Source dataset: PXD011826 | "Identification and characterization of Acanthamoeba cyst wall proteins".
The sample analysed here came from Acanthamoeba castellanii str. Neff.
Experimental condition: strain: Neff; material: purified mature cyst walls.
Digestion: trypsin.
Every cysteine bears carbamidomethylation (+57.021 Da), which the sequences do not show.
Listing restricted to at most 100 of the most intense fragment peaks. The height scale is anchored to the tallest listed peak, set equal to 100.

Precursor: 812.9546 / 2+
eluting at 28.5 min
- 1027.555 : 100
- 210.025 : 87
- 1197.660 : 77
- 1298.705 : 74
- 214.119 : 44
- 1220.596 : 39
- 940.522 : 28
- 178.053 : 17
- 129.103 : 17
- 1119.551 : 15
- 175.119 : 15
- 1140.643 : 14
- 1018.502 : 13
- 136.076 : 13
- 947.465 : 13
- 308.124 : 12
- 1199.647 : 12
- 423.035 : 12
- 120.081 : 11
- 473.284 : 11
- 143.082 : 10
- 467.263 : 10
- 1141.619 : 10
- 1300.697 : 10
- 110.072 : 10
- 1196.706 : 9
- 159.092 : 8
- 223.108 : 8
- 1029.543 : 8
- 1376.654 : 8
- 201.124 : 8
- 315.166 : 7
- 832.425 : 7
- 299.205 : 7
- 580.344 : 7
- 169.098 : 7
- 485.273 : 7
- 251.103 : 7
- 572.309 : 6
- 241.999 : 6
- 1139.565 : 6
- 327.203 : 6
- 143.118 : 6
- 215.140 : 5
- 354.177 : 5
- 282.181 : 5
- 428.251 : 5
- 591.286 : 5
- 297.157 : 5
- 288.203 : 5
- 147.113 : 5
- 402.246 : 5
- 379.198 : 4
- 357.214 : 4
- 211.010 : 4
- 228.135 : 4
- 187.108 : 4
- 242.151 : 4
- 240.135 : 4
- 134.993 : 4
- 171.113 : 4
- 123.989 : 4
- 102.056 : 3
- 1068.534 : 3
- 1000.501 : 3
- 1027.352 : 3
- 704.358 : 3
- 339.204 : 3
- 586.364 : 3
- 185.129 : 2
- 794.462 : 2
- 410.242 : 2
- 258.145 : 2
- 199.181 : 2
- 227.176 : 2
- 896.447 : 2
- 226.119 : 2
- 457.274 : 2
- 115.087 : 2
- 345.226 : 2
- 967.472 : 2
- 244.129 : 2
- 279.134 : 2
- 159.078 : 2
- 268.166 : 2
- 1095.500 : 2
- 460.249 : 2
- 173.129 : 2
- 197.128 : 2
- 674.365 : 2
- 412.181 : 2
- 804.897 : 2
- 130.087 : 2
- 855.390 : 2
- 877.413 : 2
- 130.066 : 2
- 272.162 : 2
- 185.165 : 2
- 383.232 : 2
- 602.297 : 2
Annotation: 102.056 immonium E | 115.087 a2+ | 143.082 b2+ | 143.118 GL-CO internal | 159.078 TG internal | 171.113 GL internal | 173.129 LS-CO internal | 175.119 y1+ | 185.129 AL internal | 197.128 LT-H2O internal | 201.124 LS internal | 214.119 b3+ | 215.140 LT internal | 226.119 PQ internal | 228.135 NI internal | 240.135 GLS-H2O internal | 242.151 QI internal | 258.145 GLS internal | 272.162 LTG internal | 288.203 y2+ | 327.203 b4+ | 339.204 PQI internal | 357.214 AALT internal | 402.246 y3+ | 410.242 b5-H2O+ | 428.251 b5+ | 467.263 b6-H2O+ | 473.284 y4+ | 485.273 b6+ | 580.344 b7-H2O+ | 586.364 y5+ | 940.522 y8+ | 1027.555 y9+ | 1140.643 y10+ | 1197.660 y11+ | 1298.705 y12+
Interpretation: AAALTGLSEPQIANIR (confidence 99%)
Modifications: none | Chemical formula: C70H121N21O23 | Error: +0.1 ppm | Matched intensity: 50% | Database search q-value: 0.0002 | Source protein: Glutamate dehydrogenase (ACA1_376730, L8HFB5) | Protein positions: 14-29 | Organism: Acanthamoeba castellanii | Measured neutral mass: 1623.895 Da | Order not shown by the fragments: E9-Q11